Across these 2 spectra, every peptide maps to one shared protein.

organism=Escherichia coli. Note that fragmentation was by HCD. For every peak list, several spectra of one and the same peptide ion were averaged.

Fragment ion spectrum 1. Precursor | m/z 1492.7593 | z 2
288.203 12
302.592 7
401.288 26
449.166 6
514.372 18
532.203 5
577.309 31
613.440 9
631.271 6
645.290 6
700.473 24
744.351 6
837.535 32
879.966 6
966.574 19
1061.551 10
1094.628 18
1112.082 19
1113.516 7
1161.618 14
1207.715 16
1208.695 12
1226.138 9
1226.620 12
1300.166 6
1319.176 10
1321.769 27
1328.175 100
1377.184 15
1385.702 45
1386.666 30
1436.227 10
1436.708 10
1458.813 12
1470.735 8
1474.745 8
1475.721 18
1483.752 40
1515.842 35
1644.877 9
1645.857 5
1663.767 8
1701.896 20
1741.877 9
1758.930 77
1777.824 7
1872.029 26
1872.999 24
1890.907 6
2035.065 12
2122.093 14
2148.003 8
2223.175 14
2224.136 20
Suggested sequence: LTN(deam)GFEVTSYIGGEGHNLQEHSVILIR (near certain)
Ion assignments: y(2) = 288.203 | y(3) = 401.288 | int. N(deam)GFE = 449.166 | y(4) = 514.372 | y(5) = 613.440 | b(6)-H2O = 645.290 | y(6) = 700.473 | b(7)-H2O = 744.351 | y(7) = 837.535 | y(16)++ = 879.966 | y(8) = 966.574 | y(19)++ = 1061.551 | y(9) = 1094.628 | y(20)++ = 1112.082 | b(10) = 1113.516 | y(21)++ = 1161.618 | y(10) = 1207.715 | y(22)++ = 1226.138 | b(11) = 1226.620 | y(24)-H2O++ = 1319.176 | y(11) = 1321.769 | y(24)++ = 1328.175 | y(25)-NH3++ = 1377.184 | y(25)++ = 1385.702 | y(26)++ = 1436.227 | y(26)++ isotope = 1436.708 | y(12) = 1458.813 | precursor-H2O++ = 1483.752 | y(13) = 1515.842 | y(14) = 1644.877 | y(14) isotope = 1645.857 | b(16) = 1663.767 | y(15) = 1701.896 | y(16)-NH3 = 1741.877 | y(16) = 1758.930 | b(17) = 1777.824 | y(17) = 1872.029 | b(18) = 1890.907 | y(18) = 2035.065 | y(19) = 2122.093 | b(20) = 2148.003 | y(20) = 2223.175

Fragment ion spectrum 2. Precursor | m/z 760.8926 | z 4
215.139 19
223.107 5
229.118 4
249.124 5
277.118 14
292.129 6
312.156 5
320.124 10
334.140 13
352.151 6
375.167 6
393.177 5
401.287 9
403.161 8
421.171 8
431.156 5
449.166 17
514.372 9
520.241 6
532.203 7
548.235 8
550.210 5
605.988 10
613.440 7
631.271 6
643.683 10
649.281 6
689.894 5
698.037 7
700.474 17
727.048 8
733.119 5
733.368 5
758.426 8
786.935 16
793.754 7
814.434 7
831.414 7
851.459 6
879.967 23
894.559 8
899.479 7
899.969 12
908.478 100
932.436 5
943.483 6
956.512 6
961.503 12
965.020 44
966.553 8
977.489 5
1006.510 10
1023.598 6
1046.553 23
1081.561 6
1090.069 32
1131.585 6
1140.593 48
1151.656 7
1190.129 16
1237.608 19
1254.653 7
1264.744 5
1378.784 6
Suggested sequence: LTNGFEVTSYIGGEGHNLQEHSVILIRG (near certain)
Ion assignments: b(2) = 215.139 | int. EV = 229.118 | int. FE-CO = 249.124 | int. FE = 277.118 | b(3)-NH3 = 312.156 | int. GFE = 334.140 | int. TSY = 352.151 | y(17)+++ = 605.988 | y(18)+++ = 643.683 | y(12)++ = 689.894 | y(19)+++ = 698.037 | y(20)+++ = 727.048 | y(13)++ = 758.426 | y(14)++ = 786.935 | y(22)+++ = 793.754 | y(15)++ = 851.459 | y(16)++ = 879.967 | y(8) = 894.559 | y(17)-NH3++ = 899.969 | y(17)++ = 908.478 | b(9)-NH3 = 932.436 | y(18)-NH3++ = 956.512 | y(18)++ = 965.020 | y(9) = 1023.598 | y(19)++ = 1046.553 | y(20)-NH3++ = 1081.561 | y(20)++ = 1090.069 | y(21)-H2O++ = 1131.585 | y(21)++ = 1140.593 | y(10) = 1151.656 | y(22)++ = 1190.129 | y(23)++ = 1254.653 | y(11) = 1264.744 | y(12) = 1378.784

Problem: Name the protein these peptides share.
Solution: Small ribosomal subunit protein uS12 (rpsL, P0A7S3).

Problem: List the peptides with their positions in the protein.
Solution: LTNGFEVTSYIGGEGHNLQEHSVILIR (57-83), LTNGFEVTSYIGGEGHNLQEHSVILIRG (57-84).

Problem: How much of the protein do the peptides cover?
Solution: 28 of 124 amino acid residues (23%).